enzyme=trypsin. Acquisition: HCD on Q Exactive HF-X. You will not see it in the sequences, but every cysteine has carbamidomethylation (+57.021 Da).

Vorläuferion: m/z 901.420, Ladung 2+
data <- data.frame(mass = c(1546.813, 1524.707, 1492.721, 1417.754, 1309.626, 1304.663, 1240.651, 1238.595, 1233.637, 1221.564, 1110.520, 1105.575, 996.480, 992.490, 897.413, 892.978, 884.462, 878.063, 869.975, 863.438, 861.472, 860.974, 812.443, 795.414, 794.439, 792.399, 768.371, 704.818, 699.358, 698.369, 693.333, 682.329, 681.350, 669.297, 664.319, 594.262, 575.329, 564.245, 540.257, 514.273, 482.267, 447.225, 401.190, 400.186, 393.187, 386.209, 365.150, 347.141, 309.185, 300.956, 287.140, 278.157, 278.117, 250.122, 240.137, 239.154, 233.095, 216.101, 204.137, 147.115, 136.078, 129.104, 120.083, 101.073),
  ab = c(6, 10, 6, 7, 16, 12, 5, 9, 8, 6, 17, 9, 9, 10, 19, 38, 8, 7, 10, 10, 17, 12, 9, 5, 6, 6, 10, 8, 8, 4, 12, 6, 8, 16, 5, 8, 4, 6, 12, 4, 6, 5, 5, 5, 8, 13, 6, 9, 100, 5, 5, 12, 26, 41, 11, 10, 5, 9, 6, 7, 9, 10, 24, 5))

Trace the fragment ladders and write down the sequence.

The 2+ precursor at m/z 901.420 corresponds to a neutral mass of 1800.825 Da.

y series, C-terminal end first, starting from the mass of water plus a proton (19.018):
y1 147.115: +128.097 = K
y2 278.157: +131.042 = M
y3 393.187: +115.030 = D
y4 540.257: +147.070 = F
y5 669.297: +129.040 = E
y6 768.371: +99.074 = V
y7 897.413: +129.042 = E
y8 996.480: +99.067 = V
y9 1110.520: +114.040 = N
y10 1238.595: +128.075 = Q
y11 1309.626: +71.031 = A
y13 1524.707: +215.081 = perhaps N + T, or Q + S (order unknown)
MH+ exceeds the last y ion by 277.13, corresponding to perhaps N + Y (order unknown)

b series (read from the N-terminus; start 1.007, a proton):
b2 278.117: +277.110 = perhaps N + Y (order unknown)
b3 365.150: +87.033 = S
b5 564.245: +199.095 = perhaps A + Q (order unknown)

b 365.150 plus y 1309.626 differs from the neutral mass plus two protons by 128.06 = Q

Combined: [277.110 Da]SQAQNVEVEFDMK. These steps give only the mass of each gap.

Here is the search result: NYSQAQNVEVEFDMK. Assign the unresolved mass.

NY accounts for the 277.110 gap (calc. 277.106).
Its calculated mass is 1800.799 Da, and the precursor gives 1800.825.

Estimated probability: 99%
What each peak is: Imm-Q = 101.073; Imm-F = 120.083; y1-H2O = 129.104; Imm-Y = 136.078; y1 = 147.115; a2 = 250.122; b2 = 278.117; y2 = 278.157; int. SQA = 287.140; b3-H2O = 347.141; b3 = 365.150; y3 = 393.187; y4 = 540.257; b5 = 564.245; y5 = 669.297; y6 = 768.371; y7 = 897.413; y8 = 996.480; y9 = 1110.520; y10-NH3 = 1221.564; y10 = 1238.595; y11 = 1309.626; y13 = 1524.707
Probably mixed in: QKEIAQLEAVVM[Oxidation]NEGK [z=2] - y2 = 204.137; b3 = 386.209; y4 = 447.225; y5 = 594.262; y6 = 693.333; y7 = 792.399; y8 = 863.438; y9 = 992.490; y10 = 1105.575; y11 = 1233.637; y12 = 1304.663; y13 = 1417.754